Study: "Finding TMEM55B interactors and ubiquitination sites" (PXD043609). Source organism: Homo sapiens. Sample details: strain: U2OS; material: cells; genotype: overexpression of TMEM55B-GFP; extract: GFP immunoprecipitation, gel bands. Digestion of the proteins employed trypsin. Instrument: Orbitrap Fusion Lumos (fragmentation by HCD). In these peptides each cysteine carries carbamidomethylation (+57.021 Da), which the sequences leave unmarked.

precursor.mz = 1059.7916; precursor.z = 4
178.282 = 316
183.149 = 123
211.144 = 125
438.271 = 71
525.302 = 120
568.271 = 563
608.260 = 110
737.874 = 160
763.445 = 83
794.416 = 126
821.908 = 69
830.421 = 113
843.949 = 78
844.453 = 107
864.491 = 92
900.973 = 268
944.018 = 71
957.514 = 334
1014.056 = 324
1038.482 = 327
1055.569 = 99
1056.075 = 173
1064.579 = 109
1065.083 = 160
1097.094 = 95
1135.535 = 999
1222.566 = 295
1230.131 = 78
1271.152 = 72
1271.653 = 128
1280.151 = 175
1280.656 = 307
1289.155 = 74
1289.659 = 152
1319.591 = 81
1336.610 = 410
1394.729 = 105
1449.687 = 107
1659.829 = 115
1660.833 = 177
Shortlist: {"VLISNHVTPFDHNIVNLLTTCSTPLLNSPPSFVCWSR": "strong, 90%"}
Modified residues: only the fixed ones
Elemental formula: C190H295N51O55S2
Calculated mass: 4235.1296 Da
Error: +1.8 ppm
Cleavages seen: 16 of 36
Taxon: Homo sapiens
Measured neutral mass: 4235.137 Da
Stretches of unproven order: V1-V7, P9-N13, T20-T23, P24-L25, P30-V33, C34-R37
Assignments:
- 183.149: int. PL-CO
- 211.144: int. PL
- 438.271: int. PLLN
- 525.302: int. PLLNS
- 568.271: y9²⁺
- 608.260: y4
- 737.874: b13²⁺
- 763.445: b7
- 794.416: b14²⁺
- 821.908: y14-NH3²⁺
- 830.421: y14²⁺
- 843.949: b15²⁺
- 844.453: b15²⁺ iso1
- 864.491: b8
- 900.973: b16²⁺
- 957.514: b17²⁺
- 1014.056: b18²⁺
- 1038.482: y8
- 1055.569: b19-H2O²⁺
- 1056.075: b19-NH3²⁺
- 1064.579: b19²⁺
- 1065.083: b19²⁺ iso1
- 1135.535: y9
- 1222.566: y10
- 1230.131: b22-NH3²⁺
- 1280.151: b23-H2O²⁺
- 1280.656: b23-NH3²⁺
- 1289.155: b23²⁺
- 1289.659: b23²⁺ iso1
- 1319.591: y11-NH3
- 1336.610: y11
- 1449.687: y12
- 1659.829: y14
- 1660.833: y14 iso1